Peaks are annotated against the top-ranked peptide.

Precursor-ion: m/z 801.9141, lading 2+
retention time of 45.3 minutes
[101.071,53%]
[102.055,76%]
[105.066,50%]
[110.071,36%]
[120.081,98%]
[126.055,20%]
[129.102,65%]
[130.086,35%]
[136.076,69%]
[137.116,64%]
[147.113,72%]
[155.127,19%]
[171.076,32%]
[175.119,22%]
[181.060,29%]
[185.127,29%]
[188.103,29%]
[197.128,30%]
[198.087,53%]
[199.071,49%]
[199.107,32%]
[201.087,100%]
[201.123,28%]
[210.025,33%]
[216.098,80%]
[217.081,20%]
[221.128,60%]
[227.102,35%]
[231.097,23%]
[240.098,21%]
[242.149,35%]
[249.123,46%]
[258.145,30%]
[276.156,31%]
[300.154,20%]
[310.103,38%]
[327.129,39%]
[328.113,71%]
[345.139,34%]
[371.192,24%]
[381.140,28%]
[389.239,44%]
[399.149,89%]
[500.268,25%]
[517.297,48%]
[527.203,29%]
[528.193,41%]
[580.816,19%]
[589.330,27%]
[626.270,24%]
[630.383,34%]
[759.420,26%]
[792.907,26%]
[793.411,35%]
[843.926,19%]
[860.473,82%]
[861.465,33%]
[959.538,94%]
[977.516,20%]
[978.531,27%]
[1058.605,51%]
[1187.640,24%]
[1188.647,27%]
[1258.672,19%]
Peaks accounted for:
147.113 → y1 +K
276.156 → y2 +E
389.239 → y3 +L
517.297 → y4 +Q
630.383 → y5 +I
759.420 → y6 +E
860.473 → y7 +T
959.538 → y8 +V
1058.605 → y9 +V
1187.640 → y10 +E
1258.672 → y11 +A
216.098 → b2 +QS
345.139 → b3 +E
129.102 → y1-H2O
130.086 → y1-NH3
258.145 → y2-H2O
500.268 → y4-NH3
198.087 → b2-H2O
199.071 → b2-NH3
327.129 → b3-H2O
328.113 → b3-NH3
399.149 → b4-NH3
527.203 → b5-H2O
528.193 → b5-NH3
626.270 → b6-H2O
101.071 → a1
188.103 → a2
792.907 → precursor-H2O 2+
201.087 → internal EA
201.123 → internal VT
217.081 → internal SE
231.097 → internal TE
242.149 → internal IQ
300.154 → internal AEV
371.192 → internal EIQ
102.055 → imm E
793.411 → precursor-H2O 2+ iso1
1188.647 → y10 iso1
Interpretation: QSEAEVVTEIQLEK - 99%
PTMs: none; Theoretical neutral mass: 1601.8148 Da; Explained intensity: 64%; Bond coverage: 12 of 13; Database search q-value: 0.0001; Protein: Mediator of DNA damage checkpoint protein 1 (MDC1, Q14676); Protein positions: 247-260; Taxon: Homo sapiens

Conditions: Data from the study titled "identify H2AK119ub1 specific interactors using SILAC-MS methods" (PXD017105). Sample species: Homo sapiens. The proteins underwent trypsin digestion. Which instrument and fragmentation? Q Exactive and HCD.